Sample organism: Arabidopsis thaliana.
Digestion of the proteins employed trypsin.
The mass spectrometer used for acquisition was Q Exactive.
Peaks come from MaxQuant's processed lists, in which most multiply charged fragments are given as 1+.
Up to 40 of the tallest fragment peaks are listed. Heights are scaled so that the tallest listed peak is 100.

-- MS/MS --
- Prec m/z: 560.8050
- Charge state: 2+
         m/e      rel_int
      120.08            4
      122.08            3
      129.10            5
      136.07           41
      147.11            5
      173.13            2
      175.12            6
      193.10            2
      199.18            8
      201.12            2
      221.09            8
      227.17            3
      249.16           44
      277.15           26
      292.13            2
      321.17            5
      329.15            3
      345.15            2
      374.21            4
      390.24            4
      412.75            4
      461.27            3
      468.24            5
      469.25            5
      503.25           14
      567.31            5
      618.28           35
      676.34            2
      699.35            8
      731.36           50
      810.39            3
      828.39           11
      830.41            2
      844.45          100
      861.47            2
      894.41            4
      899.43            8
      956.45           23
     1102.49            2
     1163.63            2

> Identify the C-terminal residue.
That is arginine (R).

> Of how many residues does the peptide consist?
A total of 9 residues.

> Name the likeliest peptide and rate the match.
1. YIIIDEAQR [99%]

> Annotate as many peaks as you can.
175.12 y1 +R, 374.21 y3 +AQ, 503.25 y4 +E, 618.28 y5 +D, 731.36 y6 +I, 844.45 y7 +I, 277.15 b2 +YI, 390.24 b3 +I, 249.16 a2, 199.18 internal-II-CO, 227.17 internal-II, 136.07 immonium Y